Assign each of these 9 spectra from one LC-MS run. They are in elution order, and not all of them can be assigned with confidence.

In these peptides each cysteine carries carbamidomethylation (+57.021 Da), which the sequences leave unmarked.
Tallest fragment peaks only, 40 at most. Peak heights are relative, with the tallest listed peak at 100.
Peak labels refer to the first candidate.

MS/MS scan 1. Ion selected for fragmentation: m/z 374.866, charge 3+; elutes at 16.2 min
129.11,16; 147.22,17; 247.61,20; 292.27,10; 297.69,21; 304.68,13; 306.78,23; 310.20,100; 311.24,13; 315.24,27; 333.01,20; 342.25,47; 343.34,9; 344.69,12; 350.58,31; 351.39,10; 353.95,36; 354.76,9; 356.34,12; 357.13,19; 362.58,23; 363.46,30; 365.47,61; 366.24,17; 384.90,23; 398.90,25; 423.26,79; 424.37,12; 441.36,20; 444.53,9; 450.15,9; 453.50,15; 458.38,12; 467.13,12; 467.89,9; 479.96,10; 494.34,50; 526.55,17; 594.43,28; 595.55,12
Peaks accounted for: 147.22 y1 +K; 310.20 y2 +Y; 423.26 y3 +L; 494.34 y4 +A; 304.68 y5^2+ +N; 526.55 y9^2+; 458.38 b4; 315.24 b6^2+ +GN; 350.58 b7^2+ +A; 129.11 y1-18; 424.37 y3 13C
Proposed sequence: AKEEGNALYK
Confidence: very high
Other contenders: none close

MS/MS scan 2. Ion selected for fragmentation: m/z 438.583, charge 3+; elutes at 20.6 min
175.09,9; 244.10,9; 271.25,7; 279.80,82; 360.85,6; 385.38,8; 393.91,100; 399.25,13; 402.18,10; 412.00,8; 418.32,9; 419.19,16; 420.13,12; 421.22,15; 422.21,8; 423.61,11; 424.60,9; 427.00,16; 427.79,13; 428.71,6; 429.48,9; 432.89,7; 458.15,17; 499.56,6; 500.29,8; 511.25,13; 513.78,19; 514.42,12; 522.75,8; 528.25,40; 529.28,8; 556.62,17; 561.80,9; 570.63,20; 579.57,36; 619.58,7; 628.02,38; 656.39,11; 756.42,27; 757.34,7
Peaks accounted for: 175.09 y1 +R; 402.18 y3 +NI; 279.80 y4^2+ +R; 393.91 y6^2+ +ID; 458.15 y7^2+ +E; 522.75 y8^2+ +E; 579.57 y9^2+ +L; 399.25 b3 +RLE; 528.25 b4 +E; 756.42 b6 +ID; 271.25 y2-17; 511.25 b4-17; 500.29 a4; 513.78 b8^2+ or y8-18^2+; 561.80 b9-17^2+ or b9-18^2+; 432.89 precursor-18^3+; 529.28 b4 13C; 757.34 b6 13C
Proposed sequence: RLEEIDRNIR
Confidence: very high
Other contenders: none close

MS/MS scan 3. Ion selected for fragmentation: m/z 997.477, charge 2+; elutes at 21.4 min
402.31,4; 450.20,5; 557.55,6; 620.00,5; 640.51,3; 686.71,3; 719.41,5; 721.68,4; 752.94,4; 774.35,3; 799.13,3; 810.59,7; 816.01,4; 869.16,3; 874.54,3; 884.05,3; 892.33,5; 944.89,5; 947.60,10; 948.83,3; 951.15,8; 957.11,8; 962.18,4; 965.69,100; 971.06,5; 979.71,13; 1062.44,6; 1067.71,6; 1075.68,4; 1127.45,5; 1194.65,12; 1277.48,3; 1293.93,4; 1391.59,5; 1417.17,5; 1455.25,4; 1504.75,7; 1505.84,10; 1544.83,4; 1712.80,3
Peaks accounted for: 450.20 y4; 721.68 y7 +LSA; 965.69 y9 +DE; 1194.65 y11 +TK; 1504.75 y14 +PNV; 752.94 y14^2+; 874.54 y16^2+ +EN; 1544.83 b14; 947.60 y9-18; 1075.68 y10-18; 1127.45 b10-17
Proposed sequence: VM[Oxidation]ENPNVTKDELSASTDK
Confidence: very high
Other contenders: none close

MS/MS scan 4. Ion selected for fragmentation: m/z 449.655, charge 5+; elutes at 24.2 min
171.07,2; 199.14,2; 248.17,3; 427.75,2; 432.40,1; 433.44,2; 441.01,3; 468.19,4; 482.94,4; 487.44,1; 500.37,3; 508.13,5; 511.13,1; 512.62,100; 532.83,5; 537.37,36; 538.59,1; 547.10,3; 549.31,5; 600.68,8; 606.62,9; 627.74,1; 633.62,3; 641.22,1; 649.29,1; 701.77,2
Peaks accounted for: 248.17 y2 +TK; 433.44 y7^2+; 482.94 y8^2+ +V; 701.77 y12^2+; 549.31 y14^3+ +DK; 606.62 y16^3+ +GD; 171.07 a2
Proposed sequence: VVTKGDDKPVIQVQFRGETK
Confidence: high
Other contenders: none close

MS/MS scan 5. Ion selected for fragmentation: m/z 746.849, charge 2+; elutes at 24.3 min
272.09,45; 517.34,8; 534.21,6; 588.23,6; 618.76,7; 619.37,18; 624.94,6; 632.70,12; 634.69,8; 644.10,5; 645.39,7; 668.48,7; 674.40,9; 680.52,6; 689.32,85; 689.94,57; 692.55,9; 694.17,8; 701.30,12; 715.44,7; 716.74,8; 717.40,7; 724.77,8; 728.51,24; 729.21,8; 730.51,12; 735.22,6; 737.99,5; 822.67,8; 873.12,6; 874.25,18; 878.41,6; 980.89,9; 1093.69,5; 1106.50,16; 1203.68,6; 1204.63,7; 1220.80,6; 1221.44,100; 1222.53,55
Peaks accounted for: 272.09 y2 +PR; 619.37 y5 +FAE; 517.34 y8^2+ +REE; 632.70 y10^2+ +CA; 689.32 y11^2+ +L; 874.25 b7; 1221.44 b10 +FAE; 588.23 a5; 717.40 a6; 737.99 precursor-18^2+; 1222.53 b10 13C
Proposed sequence: DLCAREEFAEPR
Confidence: high
Other contenders: none close

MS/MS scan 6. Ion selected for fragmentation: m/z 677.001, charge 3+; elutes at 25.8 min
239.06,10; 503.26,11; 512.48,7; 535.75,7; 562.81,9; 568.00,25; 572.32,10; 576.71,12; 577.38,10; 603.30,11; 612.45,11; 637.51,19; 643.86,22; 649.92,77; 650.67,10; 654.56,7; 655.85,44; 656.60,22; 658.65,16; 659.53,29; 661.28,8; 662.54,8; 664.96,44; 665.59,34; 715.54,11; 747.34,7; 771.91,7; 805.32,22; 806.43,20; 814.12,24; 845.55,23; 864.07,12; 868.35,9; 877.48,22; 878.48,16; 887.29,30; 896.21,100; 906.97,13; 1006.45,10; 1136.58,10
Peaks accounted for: 877.48 y9; 1006.45 y10 +E; 715.54 y14^2+; 771.91 y15^2+ +L; 845.55 y16^2+ +M[Oxidation]; 896.21 y17^2+ +T; 239.06 b2 +TH; 512.48 b9^2+; 576.71 b10^2+ +E; 612.45 b11^2+ +A; 868.35 b8-18; 503.26 b9-18^2+; 568.00 b10-18^2+; 603.30 b11-18^2+; 805.32 b15-18^2+; 572.32 y11^2+ or a5; 878.48 y9 13C
Proposed sequence: THTM[Oxidation]LGNDHEAGLYAIAAK
Confidence: very high
Other contenders: none close

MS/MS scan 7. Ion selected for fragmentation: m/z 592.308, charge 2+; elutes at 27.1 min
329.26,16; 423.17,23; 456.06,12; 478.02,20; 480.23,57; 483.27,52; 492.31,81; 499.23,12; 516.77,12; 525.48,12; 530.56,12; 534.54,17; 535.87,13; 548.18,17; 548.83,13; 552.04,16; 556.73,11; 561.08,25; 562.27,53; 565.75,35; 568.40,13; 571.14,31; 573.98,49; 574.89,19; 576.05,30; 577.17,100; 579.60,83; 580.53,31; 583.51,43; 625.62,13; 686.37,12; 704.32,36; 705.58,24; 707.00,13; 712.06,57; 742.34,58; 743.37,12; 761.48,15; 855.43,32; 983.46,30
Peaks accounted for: 423.17 y3 +M[Oxidation]EK; 480.23 y4 +G; 742.34 y6 +YV; 855.43 y7 +L; 983.46 y8 +Q; 492.31 y8^2+; 548.83 y9^2+ +I; 329.26 b3 +SIQ; 704.32 b6 +LYV; 761.48 b7 +G; 686.37 b6-18; 583.51 precursor-18^2+
Proposed sequence: SIQLYVGM[Oxidation]EK
Confidence: very high
Other contenders: none close

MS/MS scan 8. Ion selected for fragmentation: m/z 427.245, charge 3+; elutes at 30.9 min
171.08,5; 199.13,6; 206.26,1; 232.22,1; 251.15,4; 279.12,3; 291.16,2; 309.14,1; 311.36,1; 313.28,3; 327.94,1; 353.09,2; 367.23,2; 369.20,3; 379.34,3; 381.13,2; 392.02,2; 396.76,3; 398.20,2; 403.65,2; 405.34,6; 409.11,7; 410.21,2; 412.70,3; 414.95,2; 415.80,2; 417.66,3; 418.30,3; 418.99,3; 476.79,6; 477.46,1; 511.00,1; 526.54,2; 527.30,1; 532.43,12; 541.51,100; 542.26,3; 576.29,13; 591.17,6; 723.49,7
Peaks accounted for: 379.34 y3 +FGR; 476.79 y8^2+; 541.51 y9^2+ +E; 199.13 b2 +VV; 532.43 y9-18^2+; 381.13 b4-18; 171.08 a2
Proposed sequence: VVEAVKQFFGR
Confidence: very high
Other contenders: none close

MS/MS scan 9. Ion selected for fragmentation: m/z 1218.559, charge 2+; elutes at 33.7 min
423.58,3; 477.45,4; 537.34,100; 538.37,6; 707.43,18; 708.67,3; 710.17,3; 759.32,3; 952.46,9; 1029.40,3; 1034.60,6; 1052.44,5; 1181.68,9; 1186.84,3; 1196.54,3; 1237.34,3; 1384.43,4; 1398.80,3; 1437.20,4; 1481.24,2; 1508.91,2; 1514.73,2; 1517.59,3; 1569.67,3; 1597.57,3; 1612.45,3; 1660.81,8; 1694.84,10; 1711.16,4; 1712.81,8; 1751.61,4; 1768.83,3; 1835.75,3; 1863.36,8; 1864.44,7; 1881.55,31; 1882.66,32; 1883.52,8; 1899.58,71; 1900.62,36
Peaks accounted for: 537.34 y5; 707.43 y7 +GI; 1034.60 y10 +DLV; 1181.68 y11 +F; 1660.81 y15; 952.46 y17^2+ +NQ; 1517.59 b13; 759.32 b7-17; 1052.44 b9-18; 1237.34 b11-18; 1384.43 b12-18; 1712.81 b15-17; 1768.83 b16-18; 538.37 y5 13C
Proposed sequence: EMASDNQM[Oxidation]M[Oxidation]GQFDLVGIPPAPR
Confidence: moderate
Other contenders: EM[Oxidation]ASDNQM[Oxidation]MGQFDLVGIPPAPR [very low]; EM[Oxidation]ASDNQMM[Oxidation]GQFDLVGIPPAPR [very low]
The site of the modification is ambiguous.

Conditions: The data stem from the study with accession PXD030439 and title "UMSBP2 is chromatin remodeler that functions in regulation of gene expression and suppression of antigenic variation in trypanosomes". The sample was sourced from Trypanosoma brucei. Conditions of this sample: material: cell lysate; treatment: affinity pull-down with TbUMSBP2 bait; extract: high-salt eluate, SDS-PAGE gel band, tryptic digest. The digest was prepared with trypsin. The fragmentation method was CID, and the measurements were made on LTQ Orbitrap. Expect fragment mass errors of up to 0.5 m/z.